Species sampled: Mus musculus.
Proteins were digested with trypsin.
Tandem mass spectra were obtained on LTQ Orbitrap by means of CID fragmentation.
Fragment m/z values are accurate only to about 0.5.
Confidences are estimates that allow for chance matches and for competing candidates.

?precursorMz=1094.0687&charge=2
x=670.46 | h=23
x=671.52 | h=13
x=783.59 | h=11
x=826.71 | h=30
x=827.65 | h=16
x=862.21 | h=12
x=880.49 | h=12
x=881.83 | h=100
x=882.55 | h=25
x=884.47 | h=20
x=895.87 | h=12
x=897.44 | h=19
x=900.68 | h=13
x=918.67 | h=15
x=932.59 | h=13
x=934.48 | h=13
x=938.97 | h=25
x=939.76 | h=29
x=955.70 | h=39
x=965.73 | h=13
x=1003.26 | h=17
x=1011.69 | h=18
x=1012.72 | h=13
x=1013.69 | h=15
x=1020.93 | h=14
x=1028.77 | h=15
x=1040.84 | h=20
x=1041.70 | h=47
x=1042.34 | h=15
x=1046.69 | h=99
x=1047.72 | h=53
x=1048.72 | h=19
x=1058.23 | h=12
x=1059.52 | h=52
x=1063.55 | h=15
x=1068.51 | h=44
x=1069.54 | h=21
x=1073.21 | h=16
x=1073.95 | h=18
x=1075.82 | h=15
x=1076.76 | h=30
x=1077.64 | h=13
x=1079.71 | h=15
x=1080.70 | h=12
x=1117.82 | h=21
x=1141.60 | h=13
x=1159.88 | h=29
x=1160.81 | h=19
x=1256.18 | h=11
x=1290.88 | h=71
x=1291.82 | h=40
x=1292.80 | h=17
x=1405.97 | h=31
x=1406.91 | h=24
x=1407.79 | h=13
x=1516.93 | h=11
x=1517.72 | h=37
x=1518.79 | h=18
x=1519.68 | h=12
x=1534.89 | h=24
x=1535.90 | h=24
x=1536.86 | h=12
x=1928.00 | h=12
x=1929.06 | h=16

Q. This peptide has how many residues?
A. It has 18 residues.

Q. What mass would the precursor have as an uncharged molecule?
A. Evaluating 2 × (m/z − 1.00728) gives 2186.123 Da.

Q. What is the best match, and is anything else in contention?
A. FYDNIEDMIGYRPLSLIK
Match confidence: 90%

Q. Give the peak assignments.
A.
y15^2: 881.83
y9: 1046.69
y11: 1290.88
y9 iso1: 1047.72
y11 iso1: 1291.82
b12: 1517.72
y12: 1405.97
y7: 826.71
y10: 1159.88
y12 iso1: 1406.91
y13: 1534.89
y13 iso1: 1535.90
y6: 670.46
y10 iso1: 1160.81
b7: 897.44
b12 iso1: 1518.79
y7 iso1: 827.65
b16 iso1: 1929.06
y9-18 or b8: 1028.77
b9: 1141.60
y6 iso1: 671.52
b7-17: 880.49
b16: 1928.00
y13-18: 1516.93

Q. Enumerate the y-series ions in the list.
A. y6, y7, y9, y10, y11, y12, y13 and y15.